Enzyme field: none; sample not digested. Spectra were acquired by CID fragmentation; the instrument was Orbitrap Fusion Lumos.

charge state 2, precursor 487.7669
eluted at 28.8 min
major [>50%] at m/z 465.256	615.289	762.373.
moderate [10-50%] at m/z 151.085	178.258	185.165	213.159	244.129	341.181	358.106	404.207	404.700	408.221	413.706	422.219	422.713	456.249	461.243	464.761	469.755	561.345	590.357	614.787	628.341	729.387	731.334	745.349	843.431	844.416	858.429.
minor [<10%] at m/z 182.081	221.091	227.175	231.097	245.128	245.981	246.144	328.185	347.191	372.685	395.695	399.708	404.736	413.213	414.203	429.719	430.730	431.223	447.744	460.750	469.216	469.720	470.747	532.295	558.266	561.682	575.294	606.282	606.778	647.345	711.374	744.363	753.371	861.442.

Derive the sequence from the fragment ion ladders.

With a charge of 2+, the precursor at m/z 487.7669 amounts to 973.519 Da as a neutral molecule.

From the C-terminus, the y series, with water plus one proton (19.018) as its origin:
y2 246.144: +227.126 = a gap that may be A + R, or L/I + N, or Q + V (this step gives no order)
y3 347.191: +101.047 = T
y? 647.345: +300.154 = a gap of unknown composition
y? 762.373: +115.028 = D
y? 861.442: +99.069 = V
End of the y ladder to MH+: 113.08 = L/I

b ions: N-terminus first, starting mass one proton (1.007):
b2 213.159: +212.152 = a gap that may be L/I + V (this step gives no order)
b3 328.185: +115.026 = D
b? 628.341: +300.156 = a gap of unknown composition
b? 729.387: +101.046 = T
b? 843.431: +114.044 = N
Remaining mass between the last b ion and MH+ - H2O: 113.08 = L/I

That gives LVD<gap 300.156>TNL; these steps do not settle the rest. L is written for L/I.

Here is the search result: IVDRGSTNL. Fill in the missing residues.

The gap of 300.156 is RGS, calculated 300.155.
Calculated mass 973.519 Da; observed 973.519 Da.

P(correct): 0.99
Ions assigned: 185.165 a2, 213.159 b2, 246.144 y2, 328.185 b3, 347.191 y3, 372.685 y7-H2O++, 413.213 b8-H2O++, 413.706 b8-NH3++, 422.219 b8++, 422.713 y8-NH3++, 431.223 y8++, 628.341 b6, 647.345 y6, 711.374 b7-H2O, 729.387 b7, 744.363 y7-H2O, 745.349 y7-NH3, 762.373 y7, 843.431 b8, 844.416 y8-NH3, 861.442 y8